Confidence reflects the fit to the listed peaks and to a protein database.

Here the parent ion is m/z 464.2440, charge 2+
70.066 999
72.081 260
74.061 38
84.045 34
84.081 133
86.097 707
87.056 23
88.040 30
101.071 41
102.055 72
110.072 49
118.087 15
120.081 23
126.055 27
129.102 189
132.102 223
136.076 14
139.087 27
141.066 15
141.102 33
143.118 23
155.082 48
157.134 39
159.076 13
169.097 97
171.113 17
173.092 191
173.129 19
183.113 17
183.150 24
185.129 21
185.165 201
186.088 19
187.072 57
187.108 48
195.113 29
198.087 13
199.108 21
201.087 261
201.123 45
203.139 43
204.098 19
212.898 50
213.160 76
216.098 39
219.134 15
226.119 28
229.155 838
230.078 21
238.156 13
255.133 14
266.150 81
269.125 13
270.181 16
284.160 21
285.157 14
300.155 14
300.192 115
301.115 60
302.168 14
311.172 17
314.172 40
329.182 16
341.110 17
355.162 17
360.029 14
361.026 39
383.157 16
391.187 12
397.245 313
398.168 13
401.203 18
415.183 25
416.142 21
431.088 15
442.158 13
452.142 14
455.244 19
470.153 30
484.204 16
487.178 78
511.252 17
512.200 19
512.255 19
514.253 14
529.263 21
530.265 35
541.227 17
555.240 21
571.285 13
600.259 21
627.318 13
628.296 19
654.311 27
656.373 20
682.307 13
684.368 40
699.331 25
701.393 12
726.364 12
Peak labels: imm(P) = 70.066, imm(V) = 72.081, imm(E-H2O) = 84.045, imm(L/I) = 86.097, imm(N) = 87.056, imm(D) = 88.040, imm(E) = 102.055, y1 = 132.102, int. AP-CO = 141.102, int. LG-CO = 143.118, int. GE-CO = 159.076, int. AP = 169.097, int. LG = 171.113, a2 = 185.165, int. NA = 186.088, int. GE = 187.072, b2 = 213.160, y2 = 229.155, int. DN = 230.078, b3 = 270.181, int. LGE = 300.155, y3 = 300.192, int. DNA = 301.115, int. DNAP = 398.168, int. LGED = 415.183, int. GEDN = 416.142, y5-H2O = 511.252, b5 = 514.253, y5 = 529.263, b6 = 628.296, b7-NH3 = 682.307, b7 = 699.331
Call: VLGEDNAPL [99%]
PTMs: none
Molecular formula: C40H66N10O15
Monoisotopic mass: 926.4709 Da
Mass error: +2.7 ppm
Cleavages seen: 7 of 8
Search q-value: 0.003
From protein: KiSS-1 receptor (KISS1R, Q969F8)
Residues: 390-398
Species: Homo sapiens
Order not shown by the fragments: V1-L2

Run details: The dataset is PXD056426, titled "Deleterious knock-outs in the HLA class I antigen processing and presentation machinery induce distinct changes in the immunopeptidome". Species: Homo sapiens. The study examines how knocking out single genes of the HLA class I antigen processing and presentation machinery (B2M, TAP1, TAP2, TAPBP, IRF2, PDIA3, ERAP1, GANAB, SPPL3, CANX, CALR) in isogenic HAP1 cells changes the presented immunopeptidome compared with wild type cells. Three biological replicates per clone were immunoprecipitated for HLA-I peptides and measured by DDA and DIA, alongside shotgun proteomics. Experimental condition: strain: HAP1; material: cultured cells; extract: HLA class I immunopeptides (W6/32 immunoprecipitation). Digestion: none; peptides measured without protease treatment. Note that the data were acquired on Q Exactive HF with HCD fragmentation.